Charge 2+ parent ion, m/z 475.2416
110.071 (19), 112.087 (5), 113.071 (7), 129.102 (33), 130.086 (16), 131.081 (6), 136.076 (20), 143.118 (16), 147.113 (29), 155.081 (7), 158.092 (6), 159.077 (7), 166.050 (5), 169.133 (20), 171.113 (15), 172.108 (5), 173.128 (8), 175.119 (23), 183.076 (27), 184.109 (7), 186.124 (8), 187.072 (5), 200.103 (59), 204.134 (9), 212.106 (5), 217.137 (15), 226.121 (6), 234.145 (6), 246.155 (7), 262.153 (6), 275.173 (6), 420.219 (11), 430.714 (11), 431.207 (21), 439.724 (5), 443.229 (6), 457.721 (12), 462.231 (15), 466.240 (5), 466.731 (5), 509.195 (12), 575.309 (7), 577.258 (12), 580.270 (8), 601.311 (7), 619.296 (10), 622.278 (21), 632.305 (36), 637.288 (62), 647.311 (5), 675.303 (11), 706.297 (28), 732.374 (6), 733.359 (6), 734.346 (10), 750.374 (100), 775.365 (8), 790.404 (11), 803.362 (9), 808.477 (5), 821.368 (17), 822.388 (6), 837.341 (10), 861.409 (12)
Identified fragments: y1-H2O 129.102; y1-NH3 130.086; int. LG-CO 143.118; y1 147.113; int. GP 155.081; int. LG 171.113; a2 172.108; b2-NH3 183.076; y2-H2O 186.124; b2 200.103; y2 204.134; y3 275.173; y9-H2O²⁺ 430.714; y9-NH3²⁺ 431.207; y9²⁺ 439.724; p-H2O²⁺ 466.240; p-NH3²⁺ 466.731; y6 580.270; y7 637.288; a7 647.311; b7 675.303; y8-H2O 732.374; y8-NH3 733.359; y8 750.374; a9 775.365; b9 803.362; y9-NH3 861.409
Shortlist:
1. AQLGGPEAGK + a sodium ion in place of a proton (+21.982 Da) (site open) (90%)

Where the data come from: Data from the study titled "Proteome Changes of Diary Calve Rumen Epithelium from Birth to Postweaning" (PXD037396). Derived from Bos taurus. Sample details: strain: Holstein; material: rumen epithelium. Protein cleavage by trypsin. Fragmentation was carried out by HCD, with Q Exactive HF as the instrument.